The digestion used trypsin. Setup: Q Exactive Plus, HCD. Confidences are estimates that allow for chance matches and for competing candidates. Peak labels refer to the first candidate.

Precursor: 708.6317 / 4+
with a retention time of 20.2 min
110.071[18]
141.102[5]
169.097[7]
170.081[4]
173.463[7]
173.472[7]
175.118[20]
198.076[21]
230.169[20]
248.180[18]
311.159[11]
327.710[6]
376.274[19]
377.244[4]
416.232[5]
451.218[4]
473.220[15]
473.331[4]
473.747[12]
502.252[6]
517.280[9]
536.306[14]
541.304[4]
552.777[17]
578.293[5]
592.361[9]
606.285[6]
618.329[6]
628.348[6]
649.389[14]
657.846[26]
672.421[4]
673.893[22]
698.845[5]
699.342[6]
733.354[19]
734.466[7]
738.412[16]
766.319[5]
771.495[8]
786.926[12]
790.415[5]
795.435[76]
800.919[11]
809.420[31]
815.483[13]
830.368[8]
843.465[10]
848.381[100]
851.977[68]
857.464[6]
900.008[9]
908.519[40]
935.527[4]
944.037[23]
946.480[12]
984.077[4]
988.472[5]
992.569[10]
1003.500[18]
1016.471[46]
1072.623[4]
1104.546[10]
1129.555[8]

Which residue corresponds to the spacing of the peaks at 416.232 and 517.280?
The peaks are 101.048 apart, matching threonine (T) with residue mass 101.048.

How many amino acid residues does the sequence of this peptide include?
Residues: 23.

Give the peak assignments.
175.12 -> y1; 734.47 -> y6; 592.36 -> y10^2+; 673.89 -> y11^2+; 738.41 -> y12^2+; 795.44 -> y13^2+; 851.98 -> y14^2+; 908.52 -> y15^2+; 944.04 -> y16^2+; 992.57 -> y17^2+; 416.23 -> b2; 517.28 -> b3; 618.33 -> b4; 733.35 -> b5; 848.38 -> b6; 1016.47 -> b8; 1129.56 -> b9; 786.93 -> y13-NH3^2+; 843.47 -> y14-NH3^2+; 900.01 -> y15-NH3^2+; 935.53 -> y16-NH3^2+; 830.37 -> b6-H2O; 988.47 -> a8; 141.10 -> internal PA-CO; 169.10 -> internal PA; 110.07 -> H immonium; 230.17 -> cleaved tag

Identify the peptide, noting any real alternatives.
[TMT6plex]-GETTDDPALLNEYGHVRPVLIHR
Confidence in the match: very strong, 99%